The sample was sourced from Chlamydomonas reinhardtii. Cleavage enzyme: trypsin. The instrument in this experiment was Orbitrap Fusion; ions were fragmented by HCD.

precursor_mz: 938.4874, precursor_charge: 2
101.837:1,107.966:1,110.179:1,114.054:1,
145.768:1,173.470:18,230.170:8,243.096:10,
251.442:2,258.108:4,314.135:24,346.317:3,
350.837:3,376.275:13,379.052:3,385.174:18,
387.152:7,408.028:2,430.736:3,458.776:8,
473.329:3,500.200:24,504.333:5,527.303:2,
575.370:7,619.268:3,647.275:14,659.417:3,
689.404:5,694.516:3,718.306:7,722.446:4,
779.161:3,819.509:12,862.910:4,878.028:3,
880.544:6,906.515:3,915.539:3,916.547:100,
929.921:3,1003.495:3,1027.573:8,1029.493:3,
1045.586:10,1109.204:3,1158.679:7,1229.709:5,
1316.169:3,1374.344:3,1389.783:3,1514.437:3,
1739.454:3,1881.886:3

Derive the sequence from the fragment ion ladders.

Precursor m/z 938.4874, charge 2+, neutral mass 1874.960 Da.

y series, read from the C-terminus, beginning at water plus a proton (19.018):
y1 376.275: +357.257 = K(+229.16)
y2 504.333: +128.058 = Q
y3 575.370: +71.037 = A
y4 722.446: +147.076 = F
y5 819.509: +97.063 = P
y6 916.547: +97.038 = P
y7 1045.586: +129.039 = E
y8 1158.679: +113.093 = L/I
y9 1229.709: +71.030 = A
Gap from the last y ion to MH+: 646.26 = an unread stretch

For the b series, read from the N-terminus and start from a proton (1.007):
b1 114.054: +113.047 = A with the terminal +42.01
b2 243.096: +129.042 = E
b3 314.135: +71.039 = A
b4 385.174: +71.039 = A
b5 500.200: +115.026 = D
b6 647.275: +147.075 = F
b7 718.306: +71.031 = A

The peptide [Acetyl]-AEAADFALEPPFAQK[TMT6plex] is the match, with a theoretical mass of 1874.962 Da. The steps do not tell L from I, so the letters chosen there are not shown by the ladders.

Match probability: 99%
Assignments: 376.28 [y1], 504.33 [y2], 575.37 [y3], 722.45 [y4], 819.51 [y5], 916.55 [y6], 1045.59 [y7], 1158.68 [y8], 1229.71 [y9], 114.05 [b1], 243.10 [b2], 314.14 [b3], 385.17 [b4], 500.20 [b5], 647.28 [b6], 718.31 [b7], 1027.57 [y7-18], 258.11 [internal AAD], 387.15 [internal EAAD], 230.17 [cleaved tag]